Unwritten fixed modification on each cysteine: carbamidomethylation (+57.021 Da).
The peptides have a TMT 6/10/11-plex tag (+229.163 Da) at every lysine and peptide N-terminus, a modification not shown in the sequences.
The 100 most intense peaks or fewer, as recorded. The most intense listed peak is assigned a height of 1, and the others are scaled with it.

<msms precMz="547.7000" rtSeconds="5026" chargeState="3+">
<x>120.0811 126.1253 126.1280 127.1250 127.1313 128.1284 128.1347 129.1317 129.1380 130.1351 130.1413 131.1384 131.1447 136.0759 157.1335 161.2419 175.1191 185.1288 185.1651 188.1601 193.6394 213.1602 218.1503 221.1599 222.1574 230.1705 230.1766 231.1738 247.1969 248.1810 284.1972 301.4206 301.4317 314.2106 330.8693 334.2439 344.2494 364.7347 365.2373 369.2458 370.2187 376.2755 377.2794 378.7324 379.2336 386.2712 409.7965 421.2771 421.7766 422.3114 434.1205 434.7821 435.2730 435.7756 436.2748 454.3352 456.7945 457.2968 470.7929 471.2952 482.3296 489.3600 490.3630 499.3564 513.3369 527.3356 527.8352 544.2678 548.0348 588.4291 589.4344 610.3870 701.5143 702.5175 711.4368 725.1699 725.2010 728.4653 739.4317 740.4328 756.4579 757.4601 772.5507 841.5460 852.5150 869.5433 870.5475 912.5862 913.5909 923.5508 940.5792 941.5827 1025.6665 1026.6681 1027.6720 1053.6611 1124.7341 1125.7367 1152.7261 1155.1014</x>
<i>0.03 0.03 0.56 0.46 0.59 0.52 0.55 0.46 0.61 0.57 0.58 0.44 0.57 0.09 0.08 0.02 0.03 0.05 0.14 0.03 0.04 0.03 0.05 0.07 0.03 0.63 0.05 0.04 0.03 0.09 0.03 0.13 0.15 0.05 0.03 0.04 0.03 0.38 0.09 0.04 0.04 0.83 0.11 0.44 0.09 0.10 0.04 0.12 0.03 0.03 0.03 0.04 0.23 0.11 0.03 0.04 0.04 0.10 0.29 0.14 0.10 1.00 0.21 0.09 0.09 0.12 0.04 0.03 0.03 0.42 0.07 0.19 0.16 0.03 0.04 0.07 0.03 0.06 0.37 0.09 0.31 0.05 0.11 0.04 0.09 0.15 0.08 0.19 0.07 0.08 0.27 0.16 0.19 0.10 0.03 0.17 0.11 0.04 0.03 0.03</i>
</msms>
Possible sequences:
- RLQELALVLK (99%)
Share of listed intensity explained: 87%; Precursor neutral mass: 1640.078 Da
Marked peaks:
reporter: 126.1253
reporter: 126.1280
reporter: 127.1250
reporter: 127.1313
reporter: 128.1284
reporter: 128.1347
reporter: 129.1317
reporter: 129.1380
reporter: 130.1351
reporter: 130.1413
reporter: 131.1384
reporter: 131.1447
internal LA-CO: 157.1335
internal LA: 185.1288
internal LV-CO: 185.1651
b1++: 193.6394
internal LV: 213.1602
whole tag: 230.1705
whole tag isotope: 231.1738
internal ALV: 284.1972
b3++: 314.2106
b4-NH3++: 370.2187
y1: 376.2755
y1 isotope: 377.2794
b4++: 378.7324
b4++ isotope: 379.2336
b1: 386.2712
b5++: 435.2730
b5++ isotope: 435.7756
b5++ 2nd isotope: 436.2748
b6++: 470.7929
b6++ isotope: 471.2952
b2-NH3: 482.3296
y2: 489.3600
y2 isotope: 490.3630
b2: 499.3564
b7++: 527.3356
b7++ isotope: 527.8352
y3: 588.4291
y3 isotope: 589.4344
b3-NH3: 610.3870
y4: 701.5143
y4 isotope: 702.5175
a4: 728.4653
b4-NH3: 739.4317
b4-NH3 isotope: 740.4328
b4: 756.4579
b4 isotope: 757.4601
y5: 772.5507
a5: 841.5460
b5-NH3: 852.5150
b5: 869.5433
b5 isotope: 870.5475
a6: 912.5862
a6 isotope: 913.5909
b6-NH3: 923.5508
b6: 940.5792
b6 isotope: 941.5827
a7: 1025.6665
a7 isotope: 1026.6681
a7 2nd isotope: 1027.6720
b7: 1053.6611
y8-H2O: 1124.7341
y8-H2O isotope: 1125.7367
b8: 1152.7261

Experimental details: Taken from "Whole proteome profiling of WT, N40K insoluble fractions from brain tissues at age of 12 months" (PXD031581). The sample was sourced from Mus musculus. Experimental condition: run type: fraction series; material: hippocampus; time: 12 months of age; extract: RIPA-insoluble fraction (8 M urea, 2% SDS); tmt mix: wild type and N40K transgenic; fraction: 33. Protease used: trypsin. How were the spectra acquired? On Q Exactive HF, using HCD.